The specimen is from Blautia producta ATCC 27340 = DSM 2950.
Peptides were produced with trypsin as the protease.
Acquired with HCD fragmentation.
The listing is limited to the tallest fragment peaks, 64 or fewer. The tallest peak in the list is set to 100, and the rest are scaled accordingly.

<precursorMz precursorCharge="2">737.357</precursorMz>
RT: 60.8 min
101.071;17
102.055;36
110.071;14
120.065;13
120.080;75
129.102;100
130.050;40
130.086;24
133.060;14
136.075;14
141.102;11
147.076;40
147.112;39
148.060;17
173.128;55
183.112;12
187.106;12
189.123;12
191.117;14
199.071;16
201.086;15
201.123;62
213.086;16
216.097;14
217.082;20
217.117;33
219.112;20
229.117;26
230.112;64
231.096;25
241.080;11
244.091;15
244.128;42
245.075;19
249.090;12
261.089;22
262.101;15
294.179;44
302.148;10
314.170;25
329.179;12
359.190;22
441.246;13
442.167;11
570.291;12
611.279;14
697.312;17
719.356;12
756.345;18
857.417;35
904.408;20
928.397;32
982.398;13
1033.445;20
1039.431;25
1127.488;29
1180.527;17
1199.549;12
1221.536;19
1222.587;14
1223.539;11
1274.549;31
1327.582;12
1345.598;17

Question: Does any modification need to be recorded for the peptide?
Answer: No, there is none to report.

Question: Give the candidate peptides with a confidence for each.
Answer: KAFAQGDADEFFK
Confidence: near certain

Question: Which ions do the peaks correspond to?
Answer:
immonium Q: 101.071
immonium E: 102.055
immonium F: 120.080
y1-H2O: 129.102
y1-NH3: 130.086
y1: 147.112
b2-NH3: 183.112
internal GDA: 244.091
y2: 294.179
y3: 441.246
y4: 570.291
y6: 756.345
b9: 904.408
y8: 928.397
b10: 1033.445
y9-NH3: 1039.431
y10: 1127.488
b11: 1180.527
y11: 1274.549
b12: 1327.582
y12: 1345.598